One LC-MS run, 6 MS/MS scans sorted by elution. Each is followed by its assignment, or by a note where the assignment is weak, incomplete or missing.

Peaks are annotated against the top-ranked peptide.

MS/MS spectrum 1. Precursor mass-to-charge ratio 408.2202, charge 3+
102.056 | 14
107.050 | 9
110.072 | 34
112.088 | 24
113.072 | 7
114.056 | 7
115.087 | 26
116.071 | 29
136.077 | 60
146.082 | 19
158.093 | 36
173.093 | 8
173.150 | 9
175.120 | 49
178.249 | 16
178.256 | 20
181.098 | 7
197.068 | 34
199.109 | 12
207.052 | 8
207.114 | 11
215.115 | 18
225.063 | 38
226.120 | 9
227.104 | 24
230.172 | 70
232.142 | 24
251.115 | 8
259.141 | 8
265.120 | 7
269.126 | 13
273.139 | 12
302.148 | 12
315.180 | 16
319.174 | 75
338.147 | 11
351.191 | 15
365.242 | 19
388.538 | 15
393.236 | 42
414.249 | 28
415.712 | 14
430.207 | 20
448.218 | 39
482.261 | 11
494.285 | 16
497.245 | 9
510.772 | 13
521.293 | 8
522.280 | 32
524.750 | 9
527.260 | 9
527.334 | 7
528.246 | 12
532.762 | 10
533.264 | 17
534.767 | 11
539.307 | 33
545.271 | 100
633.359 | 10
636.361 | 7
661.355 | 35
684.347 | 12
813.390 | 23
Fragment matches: [(175.120, "y1+ +R"), (232.142, "y2+ +G"), (319.174, "y3+ +S"), (448.218, "y4+ +Q(+0.98)"), (545.271, "y5+ +P"), (273.139, "y5++"), (351.191, "y6++ +R"), (415.712, "y7++ +E"), (393.236, "b1+ +(+229.16)-Y"), (522.280, "b2+ +E"), (158.093, "y1-NH3+"), (215.115, "y2-NH3+"), (302.148, "y3-NH3+"), (430.207, "y4-H2O+"), (527.260, "y5-H2O+"), (528.246, "y5-NH3+"), (684.347, "y6-NH3+"), (813.390, "y7-NH3+"), (661.355, "b3-NH3+"), (365.242, "a1+"), (494.285, "a2+"), (199.109, "internal-PQ(+0.98)-CO"), (227.104, "internal-PQ(+0.98)"), (102.056, "E immonium"), (112.088, "R-NH3 immonium"), (136.077, "Y immonium"), (230.172, "tag ion")]
Peptide call: (+229.16)-YERPQ(+0.98)SGR 0.95

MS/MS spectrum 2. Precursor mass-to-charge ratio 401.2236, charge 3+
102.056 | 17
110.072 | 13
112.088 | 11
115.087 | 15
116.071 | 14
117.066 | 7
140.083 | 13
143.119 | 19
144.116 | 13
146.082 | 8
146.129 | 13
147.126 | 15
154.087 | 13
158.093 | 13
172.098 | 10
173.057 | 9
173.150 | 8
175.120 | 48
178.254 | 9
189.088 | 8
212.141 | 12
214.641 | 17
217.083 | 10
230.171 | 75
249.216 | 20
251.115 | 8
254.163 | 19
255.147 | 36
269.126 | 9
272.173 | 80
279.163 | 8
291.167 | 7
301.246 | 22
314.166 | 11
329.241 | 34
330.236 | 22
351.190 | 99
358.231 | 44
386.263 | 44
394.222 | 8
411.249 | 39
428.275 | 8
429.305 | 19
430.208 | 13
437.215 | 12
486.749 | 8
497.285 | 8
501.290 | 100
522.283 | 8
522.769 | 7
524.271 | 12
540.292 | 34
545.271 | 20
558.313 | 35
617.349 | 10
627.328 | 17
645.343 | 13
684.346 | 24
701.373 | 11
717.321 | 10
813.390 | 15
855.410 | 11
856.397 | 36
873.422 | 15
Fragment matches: [(175.120, "y1+ +R"), (272.173, "y2+ +P"), (428.275, "y3+ +R"), (214.641, "y3++"), (279.163, "y4++ +E"), (701.373, "y6+ +GS"), (351.190, "y6++"), (873.422, "y8+ +GD"), (437.215, "y8++"), (329.241, "b1+ +(+229.16)-V"), (386.263, "b2+ +G"), (501.290, "b3+ +D"), (558.313, "b4+ +G"), (645.343, "b5+ +S"), (158.093, "y1-NH3+"), (254.163, "y2-H2O+"), (255.147, "y2-NH3+"), (411.249, "y3-NH3+"), (314.166, "y5-NH3++"), (684.346, "y6-NH3+"), (855.410, "y8-H2O+"), (856.397, "y8-NH3+"), (627.328, "b5-H2O+"), (301.246, "a1+"), (617.349, "a5+"), (173.057, "internal-GD"), (189.088, "internal-SE-CO"), (217.083, "internal-SE"), (430.208, "internal-GSER"), (102.056, "E immonium"), (112.088, "R-NH3 immonium"), (230.171, "tag ion")]
Peptide call: (+229.16)-VGDGSERPR 0.99

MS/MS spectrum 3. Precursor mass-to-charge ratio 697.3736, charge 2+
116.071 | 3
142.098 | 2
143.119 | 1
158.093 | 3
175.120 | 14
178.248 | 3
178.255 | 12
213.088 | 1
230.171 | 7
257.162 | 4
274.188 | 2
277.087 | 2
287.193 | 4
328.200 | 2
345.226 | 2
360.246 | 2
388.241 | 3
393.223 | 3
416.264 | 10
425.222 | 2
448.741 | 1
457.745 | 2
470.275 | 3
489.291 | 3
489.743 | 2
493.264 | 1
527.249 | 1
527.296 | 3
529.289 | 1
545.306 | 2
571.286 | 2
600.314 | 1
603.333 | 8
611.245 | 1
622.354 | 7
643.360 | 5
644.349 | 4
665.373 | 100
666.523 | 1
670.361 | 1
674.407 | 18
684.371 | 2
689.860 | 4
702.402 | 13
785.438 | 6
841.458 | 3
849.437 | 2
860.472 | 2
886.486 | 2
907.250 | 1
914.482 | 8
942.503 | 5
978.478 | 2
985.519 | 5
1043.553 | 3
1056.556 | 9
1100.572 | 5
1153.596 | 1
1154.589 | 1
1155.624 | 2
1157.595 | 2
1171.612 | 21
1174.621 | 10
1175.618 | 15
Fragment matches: [(175.120, "y1+ +R"), (274.188, "y2+ +V"), (345.226, "y3+ +A"), (416.264, "y4+ +A"), (545.306, "y5+ +E"), (287.193, "b1+ +(+229.16)-G"), (388.241, "b2+ +T"), (489.291, "b3+ +T"), (603.333, "b5+ +GG"), (702.402, "b6+ +V"), (849.437, "b7+ +M(+15.99)"), (978.478, "b8+ +E"), (158.093, "y1-NH3+"), (257.162, "y2-NH3+"), (328.200, "y3-NH3+"), (527.296, "y5-H2O+"), (841.458, "y9-CH4SO+"), (942.503, "y10-CH4SO+"), (1043.553, "y11-CH4SO+"), (785.438, "b7-CH4SO+"), (914.482, "b8-CH4SO+"), (985.519, "b9-CH4SO+"), (1056.556, "b10-CH4SO+"), (1155.624, "b11-CH4SO+"), (360.246, "a2+"), (674.407, "a6+"), (665.373, "prec-CH4SO++"), (230.171, "tag ion")]
Peptide call: (+229.16)-GTTGGVM(+15.99)EAAVR 0.99

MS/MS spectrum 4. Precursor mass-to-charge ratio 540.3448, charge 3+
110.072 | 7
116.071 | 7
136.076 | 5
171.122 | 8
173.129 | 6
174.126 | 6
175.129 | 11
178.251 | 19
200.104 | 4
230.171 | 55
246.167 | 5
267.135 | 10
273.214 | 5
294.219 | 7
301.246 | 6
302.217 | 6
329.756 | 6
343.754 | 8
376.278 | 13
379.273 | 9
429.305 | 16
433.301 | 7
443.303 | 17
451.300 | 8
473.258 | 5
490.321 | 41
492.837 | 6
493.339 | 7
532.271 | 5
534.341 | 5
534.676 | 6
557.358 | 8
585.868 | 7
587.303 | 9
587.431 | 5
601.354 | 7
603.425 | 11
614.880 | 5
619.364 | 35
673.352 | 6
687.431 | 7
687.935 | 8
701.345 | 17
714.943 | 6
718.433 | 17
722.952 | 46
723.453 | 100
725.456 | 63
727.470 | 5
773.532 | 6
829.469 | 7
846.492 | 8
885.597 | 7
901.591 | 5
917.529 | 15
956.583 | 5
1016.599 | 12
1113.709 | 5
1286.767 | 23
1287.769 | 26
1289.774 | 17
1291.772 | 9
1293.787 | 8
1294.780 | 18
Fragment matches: [(376.278, "y1+ +K(+229.16)"), (433.301, "y2+ +G"), (773.532, "y5+ +ARL"), (901.591, "y7+ +GA"), (451.300, "y7++"), (1287.769, "y11+"), (557.358, "b3+ +(+229.16)-VEV"), (301.246, "a1+"), (230.171, "tag ion")]
Peptide call: (+229.16)-VEVSAGAARLGK(+229.16) with an M+3 precursor 0.45 / (+229.16)-K(+229.16)GGISVDQK(+229.16) 0.10

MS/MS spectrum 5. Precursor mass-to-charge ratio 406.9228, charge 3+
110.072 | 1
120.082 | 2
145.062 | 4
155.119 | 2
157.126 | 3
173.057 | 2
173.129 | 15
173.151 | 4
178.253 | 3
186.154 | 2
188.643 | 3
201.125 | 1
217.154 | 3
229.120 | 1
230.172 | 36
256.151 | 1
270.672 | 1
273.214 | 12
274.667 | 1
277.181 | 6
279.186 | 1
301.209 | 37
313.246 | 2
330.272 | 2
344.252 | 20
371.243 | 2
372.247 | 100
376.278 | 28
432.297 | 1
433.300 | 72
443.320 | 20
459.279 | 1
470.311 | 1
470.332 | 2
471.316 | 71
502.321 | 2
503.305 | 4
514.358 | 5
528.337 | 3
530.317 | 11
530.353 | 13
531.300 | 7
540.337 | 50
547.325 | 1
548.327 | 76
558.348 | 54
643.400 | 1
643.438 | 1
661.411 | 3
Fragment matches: [(376.278, "y1+ +K(+229.16)"), (188.643, "y1++"), (433.300, "y2+ +G"), (217.154, "y2++"), (548.327, "y3+ +N(+0.98)"), (274.667, "y3++"), (661.411, "y4+ +L"), (301.209, "b1+ +(+229.16)-A"), (372.247, "b2+ +A"), (471.316, "b3+ +V"), (558.348, "b4+ +S"), (530.317, "y3-H2O+"), (531.300, "y3-NH3+"), (643.400, "y4-H2O+"), (540.337, "b4-H2O+"), (273.214, "a1+"), (344.252, "a2+"), (443.320, "a3+"), (530.353, "a4+"), (145.062, "internal-N(+0.98)G-CO"), (173.057, "internal-N(+0.98)G"), (173.129, "internal-SL-CO"), (201.125, "internal-SL"), (229.120, "internal-LN(+0.98)"), (230.172, "tag ion")]
Peptide call: (+229.16)-AAVSLN(+0.98)GK(+229.16) 0.99

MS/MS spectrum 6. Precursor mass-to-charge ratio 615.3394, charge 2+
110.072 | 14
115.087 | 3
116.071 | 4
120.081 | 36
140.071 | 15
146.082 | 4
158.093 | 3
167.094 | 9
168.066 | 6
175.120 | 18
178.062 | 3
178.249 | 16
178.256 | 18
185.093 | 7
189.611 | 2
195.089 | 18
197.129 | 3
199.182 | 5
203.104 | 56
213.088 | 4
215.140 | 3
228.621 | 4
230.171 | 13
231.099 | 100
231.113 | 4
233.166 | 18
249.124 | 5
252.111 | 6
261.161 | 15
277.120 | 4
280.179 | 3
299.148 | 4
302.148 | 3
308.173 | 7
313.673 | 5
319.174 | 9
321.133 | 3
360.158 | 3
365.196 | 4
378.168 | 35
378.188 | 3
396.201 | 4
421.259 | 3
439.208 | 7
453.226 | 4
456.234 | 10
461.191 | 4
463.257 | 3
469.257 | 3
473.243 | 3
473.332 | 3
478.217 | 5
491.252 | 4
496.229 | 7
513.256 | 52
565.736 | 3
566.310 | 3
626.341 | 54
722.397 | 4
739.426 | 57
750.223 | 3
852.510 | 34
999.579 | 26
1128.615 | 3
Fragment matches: [(175.120, "y1+ +R"), (319.174, "y3+ +GS"), (456.234, "y4+ +H"), (513.256, "y5+ +G"), (626.341, "y6+ +L"), (313.673, "y6++"), (739.426, "y7+ +L"), (852.510, "y8+ +L"), (999.579, "y9+ +F"), (1128.615, "y10+ +E"), (231.099, "b2+ +TE"), (378.168, "b3+ +F"), (491.252, "b4+ +L"), (158.093, "y1-NH3+"), (302.148, "y3-NH3+"), (439.208, "y4-NH3+"), (496.229, "y5-NH3+"), (722.397, "y7-NH3+"), (213.088, "b2-H2O+"), (360.158, "b3-H2O+"), (473.243, "b4-H2O+"), (203.104, "a2+"), (463.257, "a4+"), (167.094, "internal-GH-CO"), (195.089, "internal-GH"), (233.166, "internal-FL-CO"), (249.124, "internal-EF-CO"), (252.111, "internal-GHG"), (261.161, "internal-FL"), (277.120, "internal-EF"), (308.173, "internal-LGH"), (365.196, "internal-LGHG"), (421.259, "internal-LLGH"), (110.072, "H immonium"), (120.081, "F immonium")]
Peptide call: TEFLLLGHGSR 0.99

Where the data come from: Organism of origin: Desulfitobacterium hafniense DCB-2. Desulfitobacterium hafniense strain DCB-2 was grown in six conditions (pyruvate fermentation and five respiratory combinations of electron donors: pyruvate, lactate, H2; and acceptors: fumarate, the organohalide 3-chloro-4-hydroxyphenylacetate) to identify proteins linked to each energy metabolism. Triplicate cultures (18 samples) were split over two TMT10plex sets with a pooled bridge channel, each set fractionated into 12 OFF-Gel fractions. The sample: strain: DCB-2; material: cells; extract: OFF-Gel peptide fraction; fraction: 08. Protein cleavage by trypsin. Spectra were recorded on Orbitrap Fusion Lumos using HCD fragmentation.